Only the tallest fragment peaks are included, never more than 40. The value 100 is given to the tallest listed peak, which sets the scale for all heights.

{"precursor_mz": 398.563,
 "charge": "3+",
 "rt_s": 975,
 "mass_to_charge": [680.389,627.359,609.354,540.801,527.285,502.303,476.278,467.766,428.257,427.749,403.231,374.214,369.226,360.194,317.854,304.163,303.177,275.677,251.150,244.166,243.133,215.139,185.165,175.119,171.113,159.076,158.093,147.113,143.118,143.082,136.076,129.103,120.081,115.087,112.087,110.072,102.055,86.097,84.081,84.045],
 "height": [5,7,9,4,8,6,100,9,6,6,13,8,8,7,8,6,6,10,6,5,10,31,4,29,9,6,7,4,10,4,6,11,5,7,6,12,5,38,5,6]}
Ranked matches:
  LEPARGPVAGAR - confident, 99%
Mods: none
Formula: C51H88N18O15
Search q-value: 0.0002
Organism: Frankia alni
Order taken from the database: A4-R5, G6-V8, G10-A11
Fragment matches:
- Imm-E-H2O, 84.045
- Imm-L/I, 86.097
- Imm-E, 102.055
- Imm-R-NH3, 112.087
- int VA-CO, 143.118
- y1-NH3, 158.093
- int VA, 171.113
- y1, 175.119
- a2, 215.139
- b2, 243.133
- y3, 303.177
- b6-NH3 2+, 304.163
- y10 3+, 317.854
- y4, 374.214
- y9 2+, 427.749
- y10-NH3 2+, 467.766
- y10 2+, 476.278
- y11 2+, 540.801
- y7, 627.359

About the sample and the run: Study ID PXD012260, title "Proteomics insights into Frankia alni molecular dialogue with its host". The sample originates from Frankia alni ACN14a. Sample conditions: strain: ACN14a. The protease used was trypsin. The mass spectrometer used for acquisition was Q Exactive.